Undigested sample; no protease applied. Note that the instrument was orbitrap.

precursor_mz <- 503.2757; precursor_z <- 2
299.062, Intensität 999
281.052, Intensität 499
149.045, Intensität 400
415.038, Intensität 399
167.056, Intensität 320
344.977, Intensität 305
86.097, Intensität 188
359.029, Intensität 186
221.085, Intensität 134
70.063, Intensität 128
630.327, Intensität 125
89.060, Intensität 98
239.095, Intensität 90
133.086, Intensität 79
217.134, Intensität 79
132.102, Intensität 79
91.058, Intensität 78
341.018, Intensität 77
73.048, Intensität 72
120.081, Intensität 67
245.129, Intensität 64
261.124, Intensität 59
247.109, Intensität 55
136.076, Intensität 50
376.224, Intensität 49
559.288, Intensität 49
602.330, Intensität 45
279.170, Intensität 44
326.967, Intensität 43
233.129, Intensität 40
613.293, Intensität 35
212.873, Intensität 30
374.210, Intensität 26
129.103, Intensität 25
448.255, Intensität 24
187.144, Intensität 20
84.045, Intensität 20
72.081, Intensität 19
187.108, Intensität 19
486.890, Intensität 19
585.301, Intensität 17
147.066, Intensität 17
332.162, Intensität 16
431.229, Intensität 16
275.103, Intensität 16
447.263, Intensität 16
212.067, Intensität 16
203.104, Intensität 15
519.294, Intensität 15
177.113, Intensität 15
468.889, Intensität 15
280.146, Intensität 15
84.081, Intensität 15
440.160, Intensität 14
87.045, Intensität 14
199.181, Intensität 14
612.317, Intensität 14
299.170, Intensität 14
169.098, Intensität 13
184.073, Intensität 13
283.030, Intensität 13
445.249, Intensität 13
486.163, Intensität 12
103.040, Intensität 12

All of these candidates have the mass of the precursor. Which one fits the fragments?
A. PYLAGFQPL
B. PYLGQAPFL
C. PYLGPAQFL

Best fit: B

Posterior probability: 0.99
Matched peaks: immonium Q-NH3 = 84.045, immonium L/I = 86.097, immonium F = 120.081, y(1)+ = 132.102, immonium Y = 136.076, a(2)+ = 233.129, b(2)+ = 261.124, y(2)+ = 279.170, b(3)+ = 374.210, y(3)+ = 376.224, b(4)+ = 431.229, y(4)+ = 447.263, b(5)+ = 559.288, a(6)+ = 602.330, b(6)-H2O+ = 612.317, b(6)-NH3+ = 613.293, b(6)+ = 630.327